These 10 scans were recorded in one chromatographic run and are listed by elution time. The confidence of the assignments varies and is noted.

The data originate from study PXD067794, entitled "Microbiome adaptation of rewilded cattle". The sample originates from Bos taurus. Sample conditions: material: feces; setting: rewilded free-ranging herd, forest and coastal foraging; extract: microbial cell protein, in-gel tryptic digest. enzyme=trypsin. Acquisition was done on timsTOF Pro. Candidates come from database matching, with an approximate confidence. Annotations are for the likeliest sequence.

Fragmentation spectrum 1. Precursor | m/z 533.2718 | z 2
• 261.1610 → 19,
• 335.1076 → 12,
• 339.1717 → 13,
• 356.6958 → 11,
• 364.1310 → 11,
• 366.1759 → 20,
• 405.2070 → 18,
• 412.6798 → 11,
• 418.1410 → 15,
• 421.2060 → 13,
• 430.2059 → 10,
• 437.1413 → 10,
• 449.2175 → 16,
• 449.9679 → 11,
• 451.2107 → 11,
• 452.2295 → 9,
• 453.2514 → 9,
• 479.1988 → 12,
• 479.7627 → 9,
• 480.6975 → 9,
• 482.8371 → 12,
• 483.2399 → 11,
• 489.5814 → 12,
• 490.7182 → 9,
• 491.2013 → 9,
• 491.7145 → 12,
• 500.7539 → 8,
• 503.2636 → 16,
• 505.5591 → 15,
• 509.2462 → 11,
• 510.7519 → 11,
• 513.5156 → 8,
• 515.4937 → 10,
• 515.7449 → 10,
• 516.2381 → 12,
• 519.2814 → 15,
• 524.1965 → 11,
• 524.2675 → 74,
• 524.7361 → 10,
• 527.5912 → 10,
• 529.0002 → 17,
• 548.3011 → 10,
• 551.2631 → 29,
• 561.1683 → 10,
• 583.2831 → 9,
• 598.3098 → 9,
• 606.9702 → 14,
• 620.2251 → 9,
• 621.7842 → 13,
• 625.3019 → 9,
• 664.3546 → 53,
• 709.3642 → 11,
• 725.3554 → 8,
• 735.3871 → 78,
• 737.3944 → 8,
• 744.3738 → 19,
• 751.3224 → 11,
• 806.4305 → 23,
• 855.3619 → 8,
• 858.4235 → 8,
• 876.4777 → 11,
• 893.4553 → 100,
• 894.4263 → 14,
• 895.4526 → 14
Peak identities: none
Candidates, best first: unidentified

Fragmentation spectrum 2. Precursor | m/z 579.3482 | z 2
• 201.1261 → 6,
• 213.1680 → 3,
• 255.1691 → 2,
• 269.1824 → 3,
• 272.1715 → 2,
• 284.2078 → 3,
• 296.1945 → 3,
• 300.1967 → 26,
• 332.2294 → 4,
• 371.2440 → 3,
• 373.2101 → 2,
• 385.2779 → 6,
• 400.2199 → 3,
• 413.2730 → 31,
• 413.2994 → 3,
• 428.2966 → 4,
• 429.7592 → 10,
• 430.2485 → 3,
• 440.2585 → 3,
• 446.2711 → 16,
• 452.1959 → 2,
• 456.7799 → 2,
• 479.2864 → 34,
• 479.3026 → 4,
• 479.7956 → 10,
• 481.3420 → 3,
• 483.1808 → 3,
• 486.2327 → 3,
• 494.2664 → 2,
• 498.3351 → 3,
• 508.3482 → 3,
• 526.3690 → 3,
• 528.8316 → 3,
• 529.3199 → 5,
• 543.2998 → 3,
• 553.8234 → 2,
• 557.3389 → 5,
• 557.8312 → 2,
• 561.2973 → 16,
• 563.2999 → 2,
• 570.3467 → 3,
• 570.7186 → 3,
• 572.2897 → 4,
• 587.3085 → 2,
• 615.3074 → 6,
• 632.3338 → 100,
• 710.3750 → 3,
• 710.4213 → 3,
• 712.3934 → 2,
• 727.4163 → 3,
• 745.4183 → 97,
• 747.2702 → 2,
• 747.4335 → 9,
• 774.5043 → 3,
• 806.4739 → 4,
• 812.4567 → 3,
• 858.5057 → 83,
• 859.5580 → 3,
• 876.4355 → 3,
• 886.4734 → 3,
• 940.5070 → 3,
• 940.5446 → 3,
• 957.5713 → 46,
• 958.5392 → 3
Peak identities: none
Candidates, best first: not identified

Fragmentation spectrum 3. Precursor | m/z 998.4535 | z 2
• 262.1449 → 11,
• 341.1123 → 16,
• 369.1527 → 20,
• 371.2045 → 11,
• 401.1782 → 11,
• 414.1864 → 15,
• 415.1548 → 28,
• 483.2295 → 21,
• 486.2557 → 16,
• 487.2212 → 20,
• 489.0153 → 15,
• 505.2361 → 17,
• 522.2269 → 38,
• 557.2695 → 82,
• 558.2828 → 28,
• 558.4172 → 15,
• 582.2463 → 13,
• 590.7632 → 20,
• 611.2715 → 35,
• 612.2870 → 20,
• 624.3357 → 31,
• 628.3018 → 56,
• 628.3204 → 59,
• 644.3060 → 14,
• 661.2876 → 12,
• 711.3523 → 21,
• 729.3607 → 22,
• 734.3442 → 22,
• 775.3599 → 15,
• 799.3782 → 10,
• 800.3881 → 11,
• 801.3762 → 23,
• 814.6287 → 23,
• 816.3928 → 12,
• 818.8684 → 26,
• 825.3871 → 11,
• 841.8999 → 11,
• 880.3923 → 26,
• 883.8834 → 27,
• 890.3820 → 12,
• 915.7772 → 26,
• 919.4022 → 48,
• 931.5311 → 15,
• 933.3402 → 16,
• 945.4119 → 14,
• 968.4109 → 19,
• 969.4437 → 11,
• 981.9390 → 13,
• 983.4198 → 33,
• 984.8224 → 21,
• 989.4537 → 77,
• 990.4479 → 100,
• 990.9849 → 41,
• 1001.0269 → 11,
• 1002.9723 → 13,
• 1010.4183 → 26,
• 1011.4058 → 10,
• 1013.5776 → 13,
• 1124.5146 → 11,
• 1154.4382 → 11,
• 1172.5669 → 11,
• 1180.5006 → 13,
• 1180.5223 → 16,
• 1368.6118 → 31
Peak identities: none
Candidates, best first: none found

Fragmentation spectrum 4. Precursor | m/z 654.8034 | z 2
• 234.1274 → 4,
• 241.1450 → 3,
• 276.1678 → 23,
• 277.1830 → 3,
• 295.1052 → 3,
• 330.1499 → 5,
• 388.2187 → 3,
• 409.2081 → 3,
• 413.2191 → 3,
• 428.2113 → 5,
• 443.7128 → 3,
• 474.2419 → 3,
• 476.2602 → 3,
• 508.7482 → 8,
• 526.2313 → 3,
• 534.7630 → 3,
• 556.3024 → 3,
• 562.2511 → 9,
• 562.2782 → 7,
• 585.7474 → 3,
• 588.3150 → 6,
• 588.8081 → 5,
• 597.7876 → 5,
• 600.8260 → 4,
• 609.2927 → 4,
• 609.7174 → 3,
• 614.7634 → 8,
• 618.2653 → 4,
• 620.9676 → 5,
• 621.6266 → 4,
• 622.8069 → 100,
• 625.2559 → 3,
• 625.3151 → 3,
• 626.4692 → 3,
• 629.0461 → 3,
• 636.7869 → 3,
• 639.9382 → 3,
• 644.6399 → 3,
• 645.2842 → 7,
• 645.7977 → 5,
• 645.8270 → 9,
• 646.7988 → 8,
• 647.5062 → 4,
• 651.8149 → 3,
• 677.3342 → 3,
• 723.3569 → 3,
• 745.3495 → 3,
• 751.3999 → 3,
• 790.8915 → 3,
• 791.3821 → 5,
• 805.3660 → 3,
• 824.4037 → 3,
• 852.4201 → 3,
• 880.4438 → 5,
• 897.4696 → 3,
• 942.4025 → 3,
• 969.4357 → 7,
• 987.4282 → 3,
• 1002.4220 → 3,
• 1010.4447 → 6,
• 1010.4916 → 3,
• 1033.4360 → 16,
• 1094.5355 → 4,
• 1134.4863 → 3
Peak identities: none
Candidates, best first: not identified

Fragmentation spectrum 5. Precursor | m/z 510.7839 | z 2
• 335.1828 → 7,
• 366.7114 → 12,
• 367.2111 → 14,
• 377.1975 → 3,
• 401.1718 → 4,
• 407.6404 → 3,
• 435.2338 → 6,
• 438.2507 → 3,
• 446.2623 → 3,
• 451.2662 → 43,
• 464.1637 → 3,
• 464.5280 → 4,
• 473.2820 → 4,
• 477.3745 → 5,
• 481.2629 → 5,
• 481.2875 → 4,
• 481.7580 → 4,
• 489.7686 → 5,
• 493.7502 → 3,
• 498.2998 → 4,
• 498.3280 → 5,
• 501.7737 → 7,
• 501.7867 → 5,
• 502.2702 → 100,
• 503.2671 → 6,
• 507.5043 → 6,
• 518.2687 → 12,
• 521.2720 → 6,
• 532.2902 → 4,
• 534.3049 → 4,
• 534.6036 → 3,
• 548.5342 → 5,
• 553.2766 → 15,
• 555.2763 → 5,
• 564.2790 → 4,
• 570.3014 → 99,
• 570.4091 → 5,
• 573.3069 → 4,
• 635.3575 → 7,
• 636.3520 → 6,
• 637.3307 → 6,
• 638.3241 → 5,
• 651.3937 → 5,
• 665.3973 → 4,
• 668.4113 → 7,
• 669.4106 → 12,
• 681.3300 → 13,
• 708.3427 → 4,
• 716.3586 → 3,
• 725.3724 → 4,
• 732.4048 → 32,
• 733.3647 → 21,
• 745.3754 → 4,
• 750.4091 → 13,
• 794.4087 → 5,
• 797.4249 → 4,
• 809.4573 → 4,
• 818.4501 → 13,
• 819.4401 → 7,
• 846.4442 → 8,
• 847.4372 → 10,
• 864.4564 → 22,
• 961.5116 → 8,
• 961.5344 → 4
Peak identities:
451.2662	y3 +YLR
637.3307	y5 +AD
750.4091	y6 +L
864.4564	y7 +N
570.3014	b5
733.3647	b6 +Y
846.4442	b7 +L
732.4048	y6-H2O
366.7114	y6-H2O^2+
847.4372	y7-NH3
367.2111	b3-NH3
438.2507	b4-NH3
553.2766	b5-NH3
818.4501	a7
501.7737	parent-H2O^2+
502.2702	parent-NH3^2+
Candidates, best first: {"RNLADYLR": "good, 90%"}
Modifications: none
Explained intensity: 63%
Source protein: Proteasome subunit beta type-2 (PSMB2, Q5E9K0)
Location: 86-93

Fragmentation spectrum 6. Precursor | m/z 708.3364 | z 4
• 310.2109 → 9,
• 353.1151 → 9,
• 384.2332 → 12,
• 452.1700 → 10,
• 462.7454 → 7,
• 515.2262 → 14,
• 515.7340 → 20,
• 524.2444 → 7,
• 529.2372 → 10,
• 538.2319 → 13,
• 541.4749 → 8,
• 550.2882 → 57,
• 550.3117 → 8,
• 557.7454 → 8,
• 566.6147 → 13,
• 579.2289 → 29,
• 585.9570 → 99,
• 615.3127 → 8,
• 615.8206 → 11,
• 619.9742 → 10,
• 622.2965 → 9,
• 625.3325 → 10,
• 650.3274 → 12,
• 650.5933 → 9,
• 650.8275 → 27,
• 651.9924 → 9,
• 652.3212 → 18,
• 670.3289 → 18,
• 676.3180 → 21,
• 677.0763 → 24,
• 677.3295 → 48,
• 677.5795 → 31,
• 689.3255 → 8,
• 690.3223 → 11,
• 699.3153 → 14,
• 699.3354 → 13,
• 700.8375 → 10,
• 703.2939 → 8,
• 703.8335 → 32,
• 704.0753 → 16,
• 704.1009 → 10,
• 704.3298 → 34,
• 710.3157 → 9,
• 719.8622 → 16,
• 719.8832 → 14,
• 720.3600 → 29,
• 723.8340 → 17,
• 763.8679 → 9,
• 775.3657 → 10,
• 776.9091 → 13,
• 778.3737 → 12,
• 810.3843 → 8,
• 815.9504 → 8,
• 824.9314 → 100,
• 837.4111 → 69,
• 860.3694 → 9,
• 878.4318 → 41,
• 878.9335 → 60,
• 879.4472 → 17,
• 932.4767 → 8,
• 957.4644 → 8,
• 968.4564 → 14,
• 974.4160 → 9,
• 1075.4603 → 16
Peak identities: none
Candidates, best first: not identified

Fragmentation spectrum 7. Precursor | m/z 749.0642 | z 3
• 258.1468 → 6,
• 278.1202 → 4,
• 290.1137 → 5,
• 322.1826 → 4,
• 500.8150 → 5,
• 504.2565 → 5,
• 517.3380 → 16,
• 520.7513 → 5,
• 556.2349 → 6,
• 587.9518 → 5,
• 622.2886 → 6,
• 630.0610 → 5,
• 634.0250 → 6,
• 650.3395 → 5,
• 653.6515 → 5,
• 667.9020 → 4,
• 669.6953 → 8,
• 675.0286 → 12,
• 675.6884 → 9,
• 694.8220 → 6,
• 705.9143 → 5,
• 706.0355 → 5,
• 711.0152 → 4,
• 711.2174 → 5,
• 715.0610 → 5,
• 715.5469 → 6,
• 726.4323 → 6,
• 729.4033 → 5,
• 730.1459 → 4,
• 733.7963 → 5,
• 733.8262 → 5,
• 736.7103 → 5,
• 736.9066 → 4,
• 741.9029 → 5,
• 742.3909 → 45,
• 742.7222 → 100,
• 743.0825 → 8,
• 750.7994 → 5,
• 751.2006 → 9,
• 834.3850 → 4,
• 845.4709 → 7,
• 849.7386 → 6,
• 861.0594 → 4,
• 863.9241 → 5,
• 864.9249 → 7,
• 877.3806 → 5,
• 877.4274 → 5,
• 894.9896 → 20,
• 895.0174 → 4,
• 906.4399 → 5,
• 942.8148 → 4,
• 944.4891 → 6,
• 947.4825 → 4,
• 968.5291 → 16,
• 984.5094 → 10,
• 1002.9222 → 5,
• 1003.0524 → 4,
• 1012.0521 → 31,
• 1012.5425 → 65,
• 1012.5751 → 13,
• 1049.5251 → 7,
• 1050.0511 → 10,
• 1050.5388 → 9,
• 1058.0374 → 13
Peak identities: none
Candidates, best first: none found

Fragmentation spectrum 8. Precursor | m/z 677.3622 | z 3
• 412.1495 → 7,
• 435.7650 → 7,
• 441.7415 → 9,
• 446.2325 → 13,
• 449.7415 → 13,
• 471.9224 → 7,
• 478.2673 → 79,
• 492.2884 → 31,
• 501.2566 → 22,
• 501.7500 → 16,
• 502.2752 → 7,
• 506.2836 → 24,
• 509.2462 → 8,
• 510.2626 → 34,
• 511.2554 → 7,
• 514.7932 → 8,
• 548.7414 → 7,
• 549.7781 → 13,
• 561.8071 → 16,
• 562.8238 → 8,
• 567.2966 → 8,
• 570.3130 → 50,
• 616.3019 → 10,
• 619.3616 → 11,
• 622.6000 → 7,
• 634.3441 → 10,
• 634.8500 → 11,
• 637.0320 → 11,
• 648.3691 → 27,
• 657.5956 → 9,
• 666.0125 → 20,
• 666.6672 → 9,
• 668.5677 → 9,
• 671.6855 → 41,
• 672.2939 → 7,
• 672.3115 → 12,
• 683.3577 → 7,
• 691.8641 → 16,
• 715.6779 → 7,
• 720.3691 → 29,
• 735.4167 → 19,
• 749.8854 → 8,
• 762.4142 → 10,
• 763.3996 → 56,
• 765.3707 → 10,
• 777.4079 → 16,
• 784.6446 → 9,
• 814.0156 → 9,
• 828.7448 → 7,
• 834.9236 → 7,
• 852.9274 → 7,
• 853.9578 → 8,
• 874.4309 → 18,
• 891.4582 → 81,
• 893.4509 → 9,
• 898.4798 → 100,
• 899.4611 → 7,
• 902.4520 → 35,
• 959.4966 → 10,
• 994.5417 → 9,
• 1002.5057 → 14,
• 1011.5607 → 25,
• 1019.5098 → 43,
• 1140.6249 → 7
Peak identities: none
Candidates, best first: unidentified

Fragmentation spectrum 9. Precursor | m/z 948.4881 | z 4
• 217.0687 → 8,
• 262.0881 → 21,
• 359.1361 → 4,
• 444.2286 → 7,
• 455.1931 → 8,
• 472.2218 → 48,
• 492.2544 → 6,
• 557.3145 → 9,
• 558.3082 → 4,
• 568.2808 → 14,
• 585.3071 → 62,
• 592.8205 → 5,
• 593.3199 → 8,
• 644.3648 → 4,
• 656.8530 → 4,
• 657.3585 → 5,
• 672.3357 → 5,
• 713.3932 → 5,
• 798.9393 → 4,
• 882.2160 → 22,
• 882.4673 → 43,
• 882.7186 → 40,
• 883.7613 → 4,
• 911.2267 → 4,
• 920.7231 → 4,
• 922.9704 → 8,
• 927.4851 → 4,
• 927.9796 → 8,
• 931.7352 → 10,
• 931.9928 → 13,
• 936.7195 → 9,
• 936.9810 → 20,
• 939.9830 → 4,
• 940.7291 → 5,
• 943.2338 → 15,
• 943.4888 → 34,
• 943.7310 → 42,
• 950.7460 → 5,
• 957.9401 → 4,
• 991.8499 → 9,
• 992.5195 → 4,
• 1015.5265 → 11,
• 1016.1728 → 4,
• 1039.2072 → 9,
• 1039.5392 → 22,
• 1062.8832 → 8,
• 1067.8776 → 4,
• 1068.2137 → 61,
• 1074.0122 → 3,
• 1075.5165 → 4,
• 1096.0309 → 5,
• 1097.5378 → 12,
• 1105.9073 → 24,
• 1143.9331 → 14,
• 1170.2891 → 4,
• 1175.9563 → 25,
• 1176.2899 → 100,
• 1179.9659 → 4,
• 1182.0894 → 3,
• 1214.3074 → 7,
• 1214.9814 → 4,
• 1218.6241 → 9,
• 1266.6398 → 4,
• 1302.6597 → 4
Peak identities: none
Candidates, best first: no confident match

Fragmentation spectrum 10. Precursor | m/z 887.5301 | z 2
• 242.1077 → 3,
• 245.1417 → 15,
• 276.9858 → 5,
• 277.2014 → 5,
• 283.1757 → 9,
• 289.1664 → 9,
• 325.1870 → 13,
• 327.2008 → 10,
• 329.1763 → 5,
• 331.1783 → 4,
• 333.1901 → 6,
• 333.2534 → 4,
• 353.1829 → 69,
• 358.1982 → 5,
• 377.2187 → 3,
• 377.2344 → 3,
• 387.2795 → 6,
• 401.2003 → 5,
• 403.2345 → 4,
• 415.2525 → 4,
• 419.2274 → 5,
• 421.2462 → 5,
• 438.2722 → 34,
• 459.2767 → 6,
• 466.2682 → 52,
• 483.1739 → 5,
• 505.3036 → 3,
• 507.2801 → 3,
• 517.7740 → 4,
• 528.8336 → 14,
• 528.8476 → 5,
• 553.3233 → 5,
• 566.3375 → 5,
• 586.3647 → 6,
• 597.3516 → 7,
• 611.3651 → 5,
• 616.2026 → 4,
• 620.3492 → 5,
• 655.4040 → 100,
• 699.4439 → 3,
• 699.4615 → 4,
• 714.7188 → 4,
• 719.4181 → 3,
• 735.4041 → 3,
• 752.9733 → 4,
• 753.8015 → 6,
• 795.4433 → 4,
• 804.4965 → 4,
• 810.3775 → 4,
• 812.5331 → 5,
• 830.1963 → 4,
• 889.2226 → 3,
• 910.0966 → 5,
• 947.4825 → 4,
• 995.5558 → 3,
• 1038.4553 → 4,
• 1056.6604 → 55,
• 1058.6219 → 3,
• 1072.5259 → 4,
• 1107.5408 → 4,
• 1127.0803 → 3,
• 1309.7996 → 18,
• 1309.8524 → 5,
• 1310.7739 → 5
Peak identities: none
Candidates, best first: unknown